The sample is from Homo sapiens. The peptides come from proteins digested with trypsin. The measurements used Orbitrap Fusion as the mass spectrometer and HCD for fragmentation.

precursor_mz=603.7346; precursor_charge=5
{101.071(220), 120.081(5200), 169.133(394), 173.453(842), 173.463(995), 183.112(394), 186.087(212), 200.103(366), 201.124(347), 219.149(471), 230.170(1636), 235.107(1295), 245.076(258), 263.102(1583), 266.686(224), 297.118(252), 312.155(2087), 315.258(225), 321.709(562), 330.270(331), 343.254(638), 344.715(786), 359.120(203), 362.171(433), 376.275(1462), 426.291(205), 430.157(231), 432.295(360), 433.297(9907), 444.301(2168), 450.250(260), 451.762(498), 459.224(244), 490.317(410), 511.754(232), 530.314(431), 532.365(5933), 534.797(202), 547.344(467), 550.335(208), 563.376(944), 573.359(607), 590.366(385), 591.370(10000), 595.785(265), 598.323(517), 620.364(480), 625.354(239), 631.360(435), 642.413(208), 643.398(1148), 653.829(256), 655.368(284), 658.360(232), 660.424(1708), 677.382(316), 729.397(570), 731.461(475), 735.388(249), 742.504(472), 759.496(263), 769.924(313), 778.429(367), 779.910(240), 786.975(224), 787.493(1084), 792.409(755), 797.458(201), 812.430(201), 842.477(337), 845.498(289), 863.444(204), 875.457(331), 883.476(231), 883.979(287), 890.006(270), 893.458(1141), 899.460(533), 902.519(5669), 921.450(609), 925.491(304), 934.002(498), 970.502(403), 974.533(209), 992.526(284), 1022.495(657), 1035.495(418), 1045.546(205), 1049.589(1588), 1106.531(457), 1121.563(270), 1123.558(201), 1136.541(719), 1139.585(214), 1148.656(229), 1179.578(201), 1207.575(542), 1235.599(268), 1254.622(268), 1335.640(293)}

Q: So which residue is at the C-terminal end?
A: Residue: lysine (K).

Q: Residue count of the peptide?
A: Length: 21 residues.

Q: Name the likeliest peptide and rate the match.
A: [TMT6plex]-ITFPVDFVTGDK[TMT6plex]FDENAQVGK[TMT6plex] - confident, 99%

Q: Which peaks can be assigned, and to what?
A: immonium Q = 101.071, immonium F = 120.081, VT-18 internal = 183.112, NA internal = 186.087, AQ internal = 200.103, VT internal = 201.124, tag ion = 230.170, DF-28 internal = 235.107, DE internal = 245.076, DF internal = 263.102, y3^2+ = 266.686, PVD internal = 312.155, a1 = 315.258, b1 = 343.254, DEN internal = 359.120, VDF internal = 362.171, y1 = 376.275, b2-18 = 426.291, DENA internal = 430.157, y2 = 433.297, b2 = 444.301, FPVD internal = 459.224, GDK[TMT6plex] internal = 530.314, y3 = 532.365, a3 = 563.376, b3-18 = 573.359, b3 = 591.370, DK[TMT6plex]F internal = 620.364, TGDK[TMT6plex] internal = 631.360, y4-18 = 642.413, y4-17 = 643.398, y4 = 660.424, GDK[TMT6plex]F internal = 677.382, y5 = 731.461, DK[TMT6plex]FD internal = 735.388, a5 = 759.496, b5 = 787.493, y10^2+ = 797.458, y6 = 845.498, y12^2+ = 883.476, y12^2+ iso1 = 883.979, b12^2+ = 890.006, b6 = 902.519, y13-17^2+ = 925.491, y13^2+ = 934.002, b7 = 1049.589, b8 = 1148.656
Probably mixed in: [TMT6plex]-TPTEALASFDYIVR, charge 3, m/z 604.67; its peaks: y4 = 550.335, b4 = 658.360, b5 = 729.397, y6 = 812.430, b6 = 842.477, y7 = 899.460, y8 = 970.502